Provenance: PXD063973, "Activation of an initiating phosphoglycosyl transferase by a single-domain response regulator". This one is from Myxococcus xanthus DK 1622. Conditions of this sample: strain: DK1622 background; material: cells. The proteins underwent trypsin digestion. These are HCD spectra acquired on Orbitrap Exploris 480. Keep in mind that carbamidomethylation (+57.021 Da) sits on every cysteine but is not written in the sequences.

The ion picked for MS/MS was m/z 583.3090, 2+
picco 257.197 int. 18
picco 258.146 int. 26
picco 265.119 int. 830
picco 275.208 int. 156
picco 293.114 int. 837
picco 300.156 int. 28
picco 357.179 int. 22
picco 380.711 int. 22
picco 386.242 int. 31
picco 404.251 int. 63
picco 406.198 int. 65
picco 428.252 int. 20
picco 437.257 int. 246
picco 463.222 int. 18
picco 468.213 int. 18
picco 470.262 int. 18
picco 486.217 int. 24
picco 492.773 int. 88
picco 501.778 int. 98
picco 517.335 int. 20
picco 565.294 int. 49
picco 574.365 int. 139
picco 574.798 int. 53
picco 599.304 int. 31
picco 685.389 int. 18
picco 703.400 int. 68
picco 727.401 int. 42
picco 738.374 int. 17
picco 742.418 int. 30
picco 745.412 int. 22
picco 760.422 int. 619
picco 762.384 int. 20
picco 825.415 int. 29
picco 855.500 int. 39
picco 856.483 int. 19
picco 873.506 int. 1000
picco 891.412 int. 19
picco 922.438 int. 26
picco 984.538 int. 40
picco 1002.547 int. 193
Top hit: YELGEGIEKK
Est. probability: 99%
Mods: none
Molecular formula: C52H84N12O18
Theoretical neutral mass: 1164.6027 Da
Explained intensity: 92%
Backbone bonds with an ion: 7 of 9
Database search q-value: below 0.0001
Protein's organism: Myxococcus xanthus
Neutral mass: 1164.603 Da
Order taken from the database: E5-G6
Fragment annotation:
picco 257.197 int. 18 y2-H2O
picco 258.146 int. 26 internal EK
picco 265.119 int. 830 a2
picco 275.208 int. 156 y2
picco 293.114 int. 837 b2
picco 300.156 int. 28 internal ELG
picco 357.179 int. 22 internal LGEG
picco 380.711 int. 22 y7 2+
picco 386.242 int. 31 y3-H2O
picco 404.251 int. 63 y3
picco 406.198 int. 65 b3
picco 428.252 int. 20 y8-H2O 2+
picco 437.257 int. 246 y8 2+
picco 463.222 int. 18 b4
picco 468.213 int. 18 ?
picco 470.262 int. 18 ?
picco 486.217 int. 24 ?
picco 492.773 int. 88 y9-H2O 2+
picco 501.778 int. 98 y9 2+
picco 517.335 int. 20 y4
picco 565.294 int. 49 ?
picco 574.365 int. 139 ?
picco 574.798 int. 53 prec-NH3 2+
picco 599.304 int. 31 ?
picco 685.389 int. 18 y6-H2O
picco 703.400 int. 68 y6
picco 727.401 int. 42 ?
picco 738.374 int. 17 ?
picco 742.418 int. 30 y7-H2O
picco 745.412 int. 22 ?
picco 760.422 int. 619 y7
picco 762.384 int. 20 ?
picco 825.415 int. 29 ?
picco 855.500 int. 39 y8-H2O
picco 856.483 int. 19 y8-NH3
picco 873.506 int. 1000 y8
picco 891.412 int. 19 b8
picco 922.438 int. 26 ?
picco 984.538 int. 40 y9-H2O
picco 1002.547 int. 193 y9